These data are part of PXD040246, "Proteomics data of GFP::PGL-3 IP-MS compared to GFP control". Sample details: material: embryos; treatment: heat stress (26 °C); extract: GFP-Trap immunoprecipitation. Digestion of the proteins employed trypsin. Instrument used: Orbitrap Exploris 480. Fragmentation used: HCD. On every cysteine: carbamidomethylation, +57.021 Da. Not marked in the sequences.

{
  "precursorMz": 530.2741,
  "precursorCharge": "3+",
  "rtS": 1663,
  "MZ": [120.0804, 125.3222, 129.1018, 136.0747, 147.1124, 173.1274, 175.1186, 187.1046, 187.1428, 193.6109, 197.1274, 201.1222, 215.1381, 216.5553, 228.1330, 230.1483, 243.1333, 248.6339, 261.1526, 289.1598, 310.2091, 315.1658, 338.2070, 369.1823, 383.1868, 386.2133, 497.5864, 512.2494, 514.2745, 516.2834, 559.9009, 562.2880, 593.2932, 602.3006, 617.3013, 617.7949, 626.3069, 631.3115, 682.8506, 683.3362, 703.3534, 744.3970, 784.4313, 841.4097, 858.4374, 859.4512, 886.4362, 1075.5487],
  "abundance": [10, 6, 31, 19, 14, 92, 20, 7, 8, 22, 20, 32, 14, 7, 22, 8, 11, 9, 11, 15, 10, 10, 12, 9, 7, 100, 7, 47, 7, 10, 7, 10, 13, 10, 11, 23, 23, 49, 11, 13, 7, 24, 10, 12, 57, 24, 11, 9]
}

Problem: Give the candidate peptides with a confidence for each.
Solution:
1) (pyro)-QLIEVHEDKQPGGR, very high, 99%

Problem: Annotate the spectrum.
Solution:
- 175.1186: y1
- 193.6109: y4²⁺
- 197.1274: a2
- 215.1381: IE-CO internal
- 243.1333: IE internal
- 289.1598: y3
- 310.2091: a3
- 338.2070: b3
- 369.1823: y4-NH3
- 386.2133: y4
- 512.2494: y9²⁺
- 514.2745: y5
- 593.2932: b10-H2O²⁺
- 602.3006: b10²⁺
- 617.3013: y11-H2O²⁺
- 617.7949: y11-NH3²⁺
- 626.3069: y11²⁺
- 682.8506: y12²⁺
- 886.4362: y8
- 1075.5487: b9

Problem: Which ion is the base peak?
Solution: mz=386.2133; ion=y4; description=the last 4 residues (PGGR), charge 1+